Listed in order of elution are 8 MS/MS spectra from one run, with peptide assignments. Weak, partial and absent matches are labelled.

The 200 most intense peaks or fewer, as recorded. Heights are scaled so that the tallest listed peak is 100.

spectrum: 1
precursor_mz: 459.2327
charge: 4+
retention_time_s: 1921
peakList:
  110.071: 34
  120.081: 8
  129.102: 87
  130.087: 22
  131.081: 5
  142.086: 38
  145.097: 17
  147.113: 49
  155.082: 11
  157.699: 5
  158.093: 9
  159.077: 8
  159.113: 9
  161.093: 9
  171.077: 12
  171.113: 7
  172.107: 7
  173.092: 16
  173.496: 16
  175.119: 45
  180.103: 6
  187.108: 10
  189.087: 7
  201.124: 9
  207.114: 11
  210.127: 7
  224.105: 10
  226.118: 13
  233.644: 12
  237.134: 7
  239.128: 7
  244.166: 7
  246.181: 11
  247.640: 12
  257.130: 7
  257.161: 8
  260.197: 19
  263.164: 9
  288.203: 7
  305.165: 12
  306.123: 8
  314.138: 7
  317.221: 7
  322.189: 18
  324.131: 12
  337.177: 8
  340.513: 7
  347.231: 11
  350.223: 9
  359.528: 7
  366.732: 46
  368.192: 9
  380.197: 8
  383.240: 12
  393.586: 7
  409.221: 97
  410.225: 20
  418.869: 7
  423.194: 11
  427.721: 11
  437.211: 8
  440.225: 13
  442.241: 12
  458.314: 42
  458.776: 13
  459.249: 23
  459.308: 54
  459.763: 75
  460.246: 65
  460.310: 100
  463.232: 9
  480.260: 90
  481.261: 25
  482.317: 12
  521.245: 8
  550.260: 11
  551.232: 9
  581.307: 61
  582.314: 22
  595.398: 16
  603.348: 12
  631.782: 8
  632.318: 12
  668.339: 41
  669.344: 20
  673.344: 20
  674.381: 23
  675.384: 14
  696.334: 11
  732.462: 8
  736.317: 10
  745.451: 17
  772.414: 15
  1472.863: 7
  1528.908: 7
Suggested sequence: K(+58.01)VAHSDKPGSTSTASFR [55%]; or none of these [45%]
Interpreted peaks:
  175.119 y1
  322.189 y2
  409.221 y3
  480.260 y4
  668.339 y6
  380.197 y11 3+
  247.640 b4 2+
  581.307 b5
  696.334 b6
  158.093 y1-NH3
  305.165 y2-NH3
  463.232 y4-NH3
  239.128 b4-NH3 2+
  159.113 a1
  110.071 imm H
  120.081 imm F
  410.225 y3 iso1
  481.261 y4 iso1
  582.314 b5 iso1
  669.344 y6 iso1

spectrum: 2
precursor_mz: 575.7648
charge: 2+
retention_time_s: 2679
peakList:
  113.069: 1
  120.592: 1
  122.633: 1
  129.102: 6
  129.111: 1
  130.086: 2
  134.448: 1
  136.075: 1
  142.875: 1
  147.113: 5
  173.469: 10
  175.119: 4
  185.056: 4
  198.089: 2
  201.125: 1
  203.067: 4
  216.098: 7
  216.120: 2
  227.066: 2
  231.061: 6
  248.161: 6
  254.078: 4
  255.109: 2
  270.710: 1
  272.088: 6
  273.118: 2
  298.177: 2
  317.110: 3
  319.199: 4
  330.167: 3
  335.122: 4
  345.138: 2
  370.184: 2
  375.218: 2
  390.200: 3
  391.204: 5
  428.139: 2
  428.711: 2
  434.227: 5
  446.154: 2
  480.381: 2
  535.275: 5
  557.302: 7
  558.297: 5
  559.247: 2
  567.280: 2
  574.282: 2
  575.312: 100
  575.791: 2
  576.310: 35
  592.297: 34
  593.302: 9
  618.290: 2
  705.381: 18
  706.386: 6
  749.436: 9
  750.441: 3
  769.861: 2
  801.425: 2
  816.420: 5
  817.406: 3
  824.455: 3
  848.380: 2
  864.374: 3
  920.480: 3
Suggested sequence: (+27.99)-DSSQLGTDATK [60%]; or DSS(+27.99)QLGTDATK [15%]; or DS(+27.99)SQLGTDATK [10%]; or none of these [15%]
Localization is not certain.
Interpreted peaks (top candidate):
  147.113 y1
  248.161 y2
  319.199 y3
  434.227 y4
  535.275 y5
  592.297 y6
  705.381 y7
  920.480 y9
  231.061 b2
  446.154 b4
  129.102 y1-H2O
  130.086 y1-NH3
  816.420 y8-NH3
  428.139 b4-H2O
  203.067 a2
  198.089 int(SQ-H2O)
  216.098 int(SQ)
  593.302 y6 iso1
  706.386 y7 iso1

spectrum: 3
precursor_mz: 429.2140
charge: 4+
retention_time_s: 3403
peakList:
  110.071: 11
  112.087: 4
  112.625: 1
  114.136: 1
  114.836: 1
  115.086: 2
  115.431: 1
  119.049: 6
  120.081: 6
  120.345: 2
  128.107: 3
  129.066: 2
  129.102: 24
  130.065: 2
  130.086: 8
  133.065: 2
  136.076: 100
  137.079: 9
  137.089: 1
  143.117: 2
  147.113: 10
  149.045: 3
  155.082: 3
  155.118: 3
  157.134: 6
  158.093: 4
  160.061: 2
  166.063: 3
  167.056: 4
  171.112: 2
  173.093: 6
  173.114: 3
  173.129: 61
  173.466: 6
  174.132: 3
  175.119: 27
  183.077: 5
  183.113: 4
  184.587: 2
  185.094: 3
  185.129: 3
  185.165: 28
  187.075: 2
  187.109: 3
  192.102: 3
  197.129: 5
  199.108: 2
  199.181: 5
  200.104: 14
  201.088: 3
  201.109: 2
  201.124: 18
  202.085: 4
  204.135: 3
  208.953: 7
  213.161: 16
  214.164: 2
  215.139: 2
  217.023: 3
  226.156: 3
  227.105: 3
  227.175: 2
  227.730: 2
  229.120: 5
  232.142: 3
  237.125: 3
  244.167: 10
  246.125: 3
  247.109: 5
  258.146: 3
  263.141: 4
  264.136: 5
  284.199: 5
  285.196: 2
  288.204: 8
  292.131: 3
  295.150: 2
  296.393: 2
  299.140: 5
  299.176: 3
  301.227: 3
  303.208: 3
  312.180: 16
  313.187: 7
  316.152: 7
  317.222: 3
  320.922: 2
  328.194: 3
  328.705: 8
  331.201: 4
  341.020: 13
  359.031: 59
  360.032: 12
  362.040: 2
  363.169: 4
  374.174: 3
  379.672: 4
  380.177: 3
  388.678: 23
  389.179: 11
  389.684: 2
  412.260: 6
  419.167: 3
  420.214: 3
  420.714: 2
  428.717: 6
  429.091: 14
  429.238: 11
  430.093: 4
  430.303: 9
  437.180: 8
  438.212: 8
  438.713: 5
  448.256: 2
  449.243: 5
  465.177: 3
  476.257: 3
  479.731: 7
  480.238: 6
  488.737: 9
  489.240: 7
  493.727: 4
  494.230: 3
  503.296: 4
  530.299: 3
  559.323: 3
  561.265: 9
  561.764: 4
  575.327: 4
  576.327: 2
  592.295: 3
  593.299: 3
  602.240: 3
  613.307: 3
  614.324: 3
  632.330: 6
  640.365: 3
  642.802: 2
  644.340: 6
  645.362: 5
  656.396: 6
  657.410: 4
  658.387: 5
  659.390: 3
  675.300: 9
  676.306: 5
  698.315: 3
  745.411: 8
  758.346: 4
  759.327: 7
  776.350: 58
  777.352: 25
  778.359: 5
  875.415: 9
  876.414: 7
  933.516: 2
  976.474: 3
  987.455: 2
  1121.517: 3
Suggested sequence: VLAQYYTVTD(-18.01)EHHR [80%]; or VLAQYYTVT(-18.01)DEHHR [5%]; or none of these [15%]
Localization is not certain.
From protein: Cell growth-regulating nucleolar protein (LYAR, Q9NX58); Position in protein: 336-349
Interpreted peaks (top candidate):
  175.119 y1
  312.180 y2
  449.243 y3
  675.300 y5
  776.350 y6
  388.678 y6 2+
  875.415 y7
  438.212 y7 2+
  976.474 y8
  488.737 y8 2+
  213.161 b2
  284.199 b3
  412.260 b4
  575.327 b5
  158.093 y1-NH3
  295.150 y2-NH3
  758.346 y6-H2O
  759.327 y6-NH3
  379.672 y6-H2O 2+
  479.731 y8-H2O 2+
  1121.517 y9-H2O
  561.265 y9-H2O 2+
  642.802 y10-H2O 2+
  185.165 a2
  157.134 int(LA-CO)
  173.129 int(TV-CO)
  183.113 int(TV-H2O)
  185.129 int(LA)
  200.104 int(AQ)
  201.124 int(TV)
  264.136 int(QY-CO)
  292.131 int(QY)
  313.187 int(LAQ)
  363.169 int(AQY)
  465.177 int(TD(-18.01)EH)
  476.257 int(LAQY)
  110.071 imm H
  112.087 imm R-NH3
  136.076 imm Y
  137.079 imm Y iso1
  174.132 int(TV-CO) iso1
  201.109 int(AQ) iso1
  214.164 b2 iso1
  380.177 y6-H2O 2+ iso1
  389.179 y6 2+ iso1
  389.684 y6 2+ iso2
  438.713 y7 2+ iso1
  489.240 y8 2+ iso1
  561.764 y9-H2O 2+ iso1
  576.327 b5 iso1
  676.306 y5 iso1
  777.352 y6 iso1
  778.359 y6 iso2
  876.414 y7 iso1

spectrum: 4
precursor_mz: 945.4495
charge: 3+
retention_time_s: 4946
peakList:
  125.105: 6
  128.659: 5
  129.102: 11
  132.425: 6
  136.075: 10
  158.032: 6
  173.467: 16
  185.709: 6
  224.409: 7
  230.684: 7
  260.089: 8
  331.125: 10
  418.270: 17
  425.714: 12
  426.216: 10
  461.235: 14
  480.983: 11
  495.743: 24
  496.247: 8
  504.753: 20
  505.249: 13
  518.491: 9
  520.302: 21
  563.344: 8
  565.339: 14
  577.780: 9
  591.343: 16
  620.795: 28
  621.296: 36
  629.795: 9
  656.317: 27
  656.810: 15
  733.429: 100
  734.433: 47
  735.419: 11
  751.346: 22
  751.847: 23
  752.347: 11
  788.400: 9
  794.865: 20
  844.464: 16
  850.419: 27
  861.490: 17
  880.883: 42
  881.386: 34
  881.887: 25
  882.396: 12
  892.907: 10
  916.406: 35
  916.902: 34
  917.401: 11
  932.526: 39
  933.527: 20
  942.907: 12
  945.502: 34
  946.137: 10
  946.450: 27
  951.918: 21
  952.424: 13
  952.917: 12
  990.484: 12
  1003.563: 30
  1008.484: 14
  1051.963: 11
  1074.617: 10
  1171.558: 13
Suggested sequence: (+27.99)-RVVHASGDASYSAGDSGDAAAQPAFTGIK [85%]; or none of these [15%]
Mods: formylation on the N-terminus; Calculated mass: 2833.3267 Da; Matched intensity: 82%; Bonds covered: 16 of 28; From protein: Band 4.1-like protein 3 (EPB41L3, Q9Y2J2); Position in protein: 862-890
Interpreted peaks:
  418.270 y4
  565.339 y5
  733.429 y7
  861.490 y8
  932.526 y9
  1003.563 y10
  1074.617 y11
  520.302 b4
  591.343 b5
  850.419 b8
  425.714 b8 2+
  461.235 b9 2+
  1008.484 b10
  504.753 b10 2+
  1171.558 b11
  629.795 b12 2+
  751.346 b15 2+
  794.865 b16 2+
  880.883 b18 2+
  916.406 b19 2+
  951.918 b20 2+
  129.102 y1-H2O
  844.464 y8-NH3
  990.484 b10-H2O
  495.743 b10-H2O 2+
  577.780 b11-NH3 2+
  620.795 b12-H2O 2+
  621.296 b12-NH3 2+
  656.317 b13-H2O 2+
  656.810 b13-NH3 2+
  942.907 b20-H2O 2+
  563.344 a5
  260.089 int(SGD)
  331.125 int(ASGD)
  136.075 imm Y
  426.216 b8 2+ iso1
  496.247 b10-H2O 2+ iso1
  734.433 y7 iso1
  751.847 b15 2+ iso1
  752.347 b15 2+ iso2
  881.386 b18 2+ iso1
  881.887 b18 2+ iso2
  882.396 b18 2+ iso3
  916.902 b19 2+ iso1
  917.401 b19 2+ iso2
  933.527 y9 iso1
  952.424 b20 2+ iso1

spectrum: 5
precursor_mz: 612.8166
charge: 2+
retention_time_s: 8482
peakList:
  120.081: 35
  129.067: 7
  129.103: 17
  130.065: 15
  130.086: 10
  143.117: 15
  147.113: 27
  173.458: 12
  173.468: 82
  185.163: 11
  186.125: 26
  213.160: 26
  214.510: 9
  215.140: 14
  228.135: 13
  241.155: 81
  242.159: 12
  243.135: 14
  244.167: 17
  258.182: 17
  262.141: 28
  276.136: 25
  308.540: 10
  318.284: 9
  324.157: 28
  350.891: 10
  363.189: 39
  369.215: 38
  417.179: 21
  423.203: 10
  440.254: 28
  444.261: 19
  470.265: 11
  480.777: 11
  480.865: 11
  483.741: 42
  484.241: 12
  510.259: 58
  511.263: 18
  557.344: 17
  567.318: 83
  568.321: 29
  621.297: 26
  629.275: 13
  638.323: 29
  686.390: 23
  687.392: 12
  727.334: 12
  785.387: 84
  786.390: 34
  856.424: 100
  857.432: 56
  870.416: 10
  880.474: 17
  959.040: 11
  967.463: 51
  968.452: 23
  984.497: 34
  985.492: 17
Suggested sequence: (+27.99)-LVQAFQFTDK [90%]
Mods: formylation on the N-terminus; Calculated mass: 1223.6186 Da; Matched intensity: 57%; Bonds covered: 8 of 9; From protein: Peroxiredoxin-1 (PRDX1, Q06830); Position in protein: 159-168
Interpreted peaks:
  147.113 y1
  262.141 y2
  363.189 y3
  510.259 y4
  638.323 y5
  785.387 y6
  856.424 y7
  241.155 b2
  369.215 b3
  440.254 b4
  129.103 y1-H2O
  130.086 y1-NH3
  621.297 y5-NH3
  967.463 y8-NH3
  483.741 y8-H2O 2+
  213.160 a2
  228.135 int(VQ)
  276.136 int(FQ)
  423.203 int(FQF)
  120.081 imm F
  242.159 b2 iso1
  484.241 y8-H2O 2+ iso1
  511.263 y4 iso1
  786.390 y6 iso1
  857.432 y7 iso1

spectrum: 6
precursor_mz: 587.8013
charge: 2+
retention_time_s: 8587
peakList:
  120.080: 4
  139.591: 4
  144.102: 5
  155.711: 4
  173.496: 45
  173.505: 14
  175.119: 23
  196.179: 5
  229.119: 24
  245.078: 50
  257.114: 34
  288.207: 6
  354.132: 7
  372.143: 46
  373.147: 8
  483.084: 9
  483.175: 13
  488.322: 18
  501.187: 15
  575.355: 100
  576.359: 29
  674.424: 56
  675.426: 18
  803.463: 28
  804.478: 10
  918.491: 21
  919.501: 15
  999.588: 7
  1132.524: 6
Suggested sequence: (+27.99)-DIDEVSSLLR [85%]; or none of these [15%]
Mods: formylation on the N-terminus; Calculated mass: 1173.5877 Da; Matched intensity: 82%; Bonds covered: 7 of 9; From protein: T-complex protein 1 subunit theta (CCT8, P50990); Position in protein: 156-165
Interpreted peaks:
  175.119 y1
  288.207 y2
  488.322 y4
  575.355 y5
  674.424 y6
  803.463 y7
  918.491 y8
  257.114 b2
  372.143 b3
  501.187 b4
  354.132 b3-H2O
  483.175 b4-H2O
  229.119 a2
  245.078 int(DE)
  373.147 b3 iso1
  576.359 y5 iso1
  675.426 y6 iso1
  919.501 y8 iso1

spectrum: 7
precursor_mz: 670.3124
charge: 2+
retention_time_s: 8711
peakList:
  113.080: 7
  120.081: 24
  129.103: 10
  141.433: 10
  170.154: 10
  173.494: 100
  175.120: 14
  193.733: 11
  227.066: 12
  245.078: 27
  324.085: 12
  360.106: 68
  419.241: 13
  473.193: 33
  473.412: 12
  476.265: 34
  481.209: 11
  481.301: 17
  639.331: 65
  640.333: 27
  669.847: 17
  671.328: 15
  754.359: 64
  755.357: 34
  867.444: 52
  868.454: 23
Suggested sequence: (+27.99)-SEDLLDYGPFR [85%]; or none of these [15%]
Mods: formylation on the N-terminus; Calculated mass: 1338.6092 Da; Matched intensity: 68%; Bonds covered: 8 of 10; From protein: Dolichyl-diphosphooligosaccharide--protein glycosyltransferase subunit 1 (RPN1, P04843); Position in protein: 194-204
Interpreted peaks:
  175.120 y1
  419.241 y3
  476.265 y4
  639.331 y5
  754.359 y6
  867.444 y7
  245.078 b2
  360.106 b3
  473.193 b4
  227.066 b2-H2O
  120.081 imm F
  640.333 y5 iso1
  755.357 y6 iso1
  868.454 y7 iso1

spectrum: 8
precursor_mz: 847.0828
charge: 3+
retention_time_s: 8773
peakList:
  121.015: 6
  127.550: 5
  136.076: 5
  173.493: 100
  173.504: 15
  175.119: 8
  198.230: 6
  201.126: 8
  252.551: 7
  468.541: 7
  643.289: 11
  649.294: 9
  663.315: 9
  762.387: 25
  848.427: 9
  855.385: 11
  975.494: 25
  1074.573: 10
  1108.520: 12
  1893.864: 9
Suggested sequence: (+27.99)-EKLEDPDPGVQSAAVNVIC(+58.01)ELAR [35%]; or none of these [65%]
Interpreted peaks:
  175.119 y1
  649.294 y5
  762.387 y6
  975.494 y8
  1074.573 y9
  643.289 b5
  855.385 b7
  1108.520 b10

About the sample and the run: Organism(s): Homo sapiens. BioID proximity labelling in immortalized human podocytes with BirA-tagged RhoA, Rac1 and Cdc42 baits. Baits cover wild-type, nucleotide-free and constitutively active forms to map interactors of each nucleotide state. The sample: material: immortalized podocytes, streptavidin pulldown; treatment: BioID bait Cdc42; genotype: wild type. The digesting enzyme was trypsin. MS/MS acquired on Orbitrap Fusion.